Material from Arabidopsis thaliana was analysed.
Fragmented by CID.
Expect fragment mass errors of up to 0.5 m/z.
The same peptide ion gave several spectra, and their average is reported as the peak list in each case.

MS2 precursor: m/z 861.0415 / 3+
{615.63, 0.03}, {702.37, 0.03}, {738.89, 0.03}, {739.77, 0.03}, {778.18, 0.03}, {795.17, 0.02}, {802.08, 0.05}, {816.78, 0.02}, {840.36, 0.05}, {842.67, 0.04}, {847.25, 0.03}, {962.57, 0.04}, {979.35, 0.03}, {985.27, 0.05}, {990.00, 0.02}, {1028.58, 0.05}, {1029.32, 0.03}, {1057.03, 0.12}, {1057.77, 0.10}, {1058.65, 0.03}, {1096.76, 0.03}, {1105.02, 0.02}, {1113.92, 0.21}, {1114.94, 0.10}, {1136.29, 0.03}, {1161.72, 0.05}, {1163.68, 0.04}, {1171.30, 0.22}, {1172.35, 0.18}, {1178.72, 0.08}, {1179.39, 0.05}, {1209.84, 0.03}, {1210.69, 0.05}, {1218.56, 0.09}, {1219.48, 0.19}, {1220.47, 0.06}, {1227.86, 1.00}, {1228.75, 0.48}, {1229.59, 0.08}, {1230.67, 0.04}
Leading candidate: (me2)-VIDLGSSC(cam)FETDHLC(cam)S(ph)YVQSR
Confidence: very low
Next best: (me2)-VIDLGSSC(cam)FETDHLC(cam)SY(ph)VQSR (very low); (me2)-VIDLGSSC(cam)FETDHLC(cam)SYVQS(ph)R (very low)
Same sequence; the site is what is uncertain.
Peak identities (first sequence):
ion	m/z
y20^2	1227.86
y19^2	1171.30
y18^2	1113.92
b11-18 or y20-17^2	1219.48
y17^2	1057.03
y20-18^2	1218.56
y20-98^2	1178.72
y16^2	1028.58
y12-98^2	738.89